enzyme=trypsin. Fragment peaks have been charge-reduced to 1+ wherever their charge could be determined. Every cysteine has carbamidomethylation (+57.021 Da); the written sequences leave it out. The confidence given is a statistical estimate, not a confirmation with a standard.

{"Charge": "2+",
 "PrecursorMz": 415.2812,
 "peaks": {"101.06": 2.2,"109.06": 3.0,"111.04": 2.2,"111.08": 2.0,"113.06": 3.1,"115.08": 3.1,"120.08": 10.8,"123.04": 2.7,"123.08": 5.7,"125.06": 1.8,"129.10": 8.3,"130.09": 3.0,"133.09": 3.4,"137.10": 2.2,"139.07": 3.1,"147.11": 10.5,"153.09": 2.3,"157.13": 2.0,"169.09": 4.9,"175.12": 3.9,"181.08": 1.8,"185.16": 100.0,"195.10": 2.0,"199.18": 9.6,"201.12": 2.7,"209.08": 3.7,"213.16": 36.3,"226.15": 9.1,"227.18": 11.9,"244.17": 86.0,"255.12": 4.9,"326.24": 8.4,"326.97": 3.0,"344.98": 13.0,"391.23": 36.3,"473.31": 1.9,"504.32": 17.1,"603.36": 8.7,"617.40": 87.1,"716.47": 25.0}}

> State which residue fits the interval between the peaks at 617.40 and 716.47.
The gap equals 99.07 and corresponds to valine (V), which has a residue mass of 99.07.

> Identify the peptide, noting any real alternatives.
LVLLFPK
P(correct): 99%

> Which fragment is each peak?
imm(F)	120.08
y1-H2O	129.10
y1-NH3	130.09
y1	147.11
a2	185.16
int. LL-CO	199.18
b2	213.16
y2-H2O	226.15
int. LL	227.18
y2	244.17
b3	326.24
y3	391.23
int. VLLF	473.31
y4	504.32
y5	617.40
y6	716.47

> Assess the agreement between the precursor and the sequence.
Error +0.6 ppm vs. calculated m/z 415.2809.

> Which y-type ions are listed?
y1, y2, y3, y4, y5 and y6.

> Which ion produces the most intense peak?
The ion at m/z 185.16 is a2, corresponding to the first 2 residues (LV), charge 1+, minus CO.